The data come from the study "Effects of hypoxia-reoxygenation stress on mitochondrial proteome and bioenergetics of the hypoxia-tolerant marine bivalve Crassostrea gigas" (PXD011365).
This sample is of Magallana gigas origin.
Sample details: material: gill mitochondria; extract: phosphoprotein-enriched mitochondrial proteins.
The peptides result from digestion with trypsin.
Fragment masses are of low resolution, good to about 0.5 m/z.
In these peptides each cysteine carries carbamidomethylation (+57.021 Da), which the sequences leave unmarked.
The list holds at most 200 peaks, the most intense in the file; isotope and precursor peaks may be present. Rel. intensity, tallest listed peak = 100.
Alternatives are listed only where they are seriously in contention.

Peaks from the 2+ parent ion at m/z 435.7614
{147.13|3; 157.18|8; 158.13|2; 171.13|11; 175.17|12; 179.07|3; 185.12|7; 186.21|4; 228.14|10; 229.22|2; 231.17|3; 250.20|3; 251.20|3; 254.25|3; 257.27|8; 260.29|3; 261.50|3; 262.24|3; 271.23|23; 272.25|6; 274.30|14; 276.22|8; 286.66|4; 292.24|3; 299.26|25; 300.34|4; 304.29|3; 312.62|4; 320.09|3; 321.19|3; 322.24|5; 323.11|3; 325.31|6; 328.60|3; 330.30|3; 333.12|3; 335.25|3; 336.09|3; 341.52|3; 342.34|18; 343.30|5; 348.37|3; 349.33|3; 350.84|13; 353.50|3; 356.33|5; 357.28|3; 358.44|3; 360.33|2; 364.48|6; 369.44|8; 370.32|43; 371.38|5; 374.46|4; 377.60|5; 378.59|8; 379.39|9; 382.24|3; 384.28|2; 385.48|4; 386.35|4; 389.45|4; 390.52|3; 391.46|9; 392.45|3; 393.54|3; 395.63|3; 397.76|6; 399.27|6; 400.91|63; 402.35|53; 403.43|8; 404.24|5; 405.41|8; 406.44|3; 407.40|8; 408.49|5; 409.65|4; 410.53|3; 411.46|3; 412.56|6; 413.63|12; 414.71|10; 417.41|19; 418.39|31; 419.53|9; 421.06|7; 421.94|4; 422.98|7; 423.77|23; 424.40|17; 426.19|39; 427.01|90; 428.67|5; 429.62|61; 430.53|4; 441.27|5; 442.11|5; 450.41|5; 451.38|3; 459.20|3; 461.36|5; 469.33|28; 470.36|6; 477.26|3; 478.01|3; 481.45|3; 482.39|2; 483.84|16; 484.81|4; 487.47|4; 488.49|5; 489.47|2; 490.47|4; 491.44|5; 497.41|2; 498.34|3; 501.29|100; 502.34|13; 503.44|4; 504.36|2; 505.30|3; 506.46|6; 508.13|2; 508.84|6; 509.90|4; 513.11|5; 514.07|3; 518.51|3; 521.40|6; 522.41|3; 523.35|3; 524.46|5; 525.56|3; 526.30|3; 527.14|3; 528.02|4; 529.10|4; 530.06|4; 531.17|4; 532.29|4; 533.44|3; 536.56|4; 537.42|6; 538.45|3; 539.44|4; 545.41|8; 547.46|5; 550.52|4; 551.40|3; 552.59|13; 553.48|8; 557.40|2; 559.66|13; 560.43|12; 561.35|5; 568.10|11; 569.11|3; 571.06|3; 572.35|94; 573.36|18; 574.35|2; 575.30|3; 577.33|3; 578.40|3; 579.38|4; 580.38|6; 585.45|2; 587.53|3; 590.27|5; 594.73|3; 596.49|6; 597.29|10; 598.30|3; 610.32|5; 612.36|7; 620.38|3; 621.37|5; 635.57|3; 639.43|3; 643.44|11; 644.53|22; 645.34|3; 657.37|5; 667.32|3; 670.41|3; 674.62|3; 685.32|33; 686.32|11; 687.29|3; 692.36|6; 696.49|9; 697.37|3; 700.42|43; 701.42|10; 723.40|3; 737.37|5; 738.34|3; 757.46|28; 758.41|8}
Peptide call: LGGAAVQVR (99%)
Modifications: none; Chemical formula: C37H67N13O11; Error: -0.1 ppm; Backbone bonds with an ion: 8 of 8; Protein's organism: Magallana gigas; Neutral mass: 869.508 Da; Stretches of unproven order: none
What each peak is: 171.13 [b2+]; 175.17 [y1+]; 228.14 [b3+]; 271.23 [a4+]; 274.30 [y2+]; 299.26 [b4+]; 350.84 [y7++]; 370.32 [b5+]; 371.38 [b5+ iso1]; 379.39 [y8++]; 402.35 [y3+]; 403.43 [y3+ iso1]; 427.01 [prec-H2O++]; 469.33 [b6+]; 470.36 [b6+ iso1]; 501.29 [y4+]; 502.34 [y4+ iso1]; 572.35 [y5+]; 573.36 [y5+ iso1]; 597.29 [b7+]; 598.30 [b7+ iso1]; 643.44 [y6+]; 696.49 [b8+]; 697.37 [b8+ iso1]; 700.42 [y7+]; 701.42 [y7+ iso1]; 757.46 [y8+]; 758.41 [y8+ iso1]